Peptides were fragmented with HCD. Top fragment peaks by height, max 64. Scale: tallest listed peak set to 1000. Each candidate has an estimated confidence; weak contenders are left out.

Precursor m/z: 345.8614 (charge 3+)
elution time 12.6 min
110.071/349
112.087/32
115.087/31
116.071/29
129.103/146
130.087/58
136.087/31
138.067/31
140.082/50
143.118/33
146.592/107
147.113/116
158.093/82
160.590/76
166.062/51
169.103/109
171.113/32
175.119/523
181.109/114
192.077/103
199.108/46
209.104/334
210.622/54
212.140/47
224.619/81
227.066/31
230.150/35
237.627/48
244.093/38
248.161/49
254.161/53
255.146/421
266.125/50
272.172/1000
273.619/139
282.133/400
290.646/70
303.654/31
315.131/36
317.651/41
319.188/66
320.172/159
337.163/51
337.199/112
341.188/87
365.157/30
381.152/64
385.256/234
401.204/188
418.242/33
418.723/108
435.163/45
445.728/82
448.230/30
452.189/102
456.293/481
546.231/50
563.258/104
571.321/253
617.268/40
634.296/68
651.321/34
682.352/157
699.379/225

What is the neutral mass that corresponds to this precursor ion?
1034.562 Da, the result of (m/z minus 1.00728) times 3.

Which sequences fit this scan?
KAHQDALPR
ID confidence: 0.99

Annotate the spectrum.
110.071: Imm-H | 112.087: Imm-R-NH3 | 158.093: y1-NH3+ | 160.590: b3-NH3++ | 169.103: b3++ | 175.119: y1+ | 181.109: AH-CO internal | 209.104: AH internal | 224.619: b4-NH3++ | 244.093: QD internal | 254.161: y2-H2O+ | 255.146: y2-NH3+ | 266.125: HQ internal | 272.172: y2+ | 282.133: b5-NH3++ | 290.646: b5++ | 315.131: QDA internal | 317.651: b6-NH3++ | 319.188: b3-H2O+ | 320.172: b3-NH3+ | 337.163: AHQ internal | 337.199: b3+ | 341.188: y6-H2O++ | 381.152: HQD internal | 385.256: y3+ | 418.723: y7++ | 445.728: y8-NH3++ | 448.230: b4-NH3+ | 452.189: AHQD internal | 456.293: y4+ | 563.258: b5-NH3+ | 571.321: y5+ | 634.296: b6-NH3+ | 651.321: b6+ | 682.352: y6-NH3+ | 699.379: y6+

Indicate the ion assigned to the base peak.
The signal at m/z 272.172 corresponds to y2+, namely the last 2 residues (PR), charge 1+.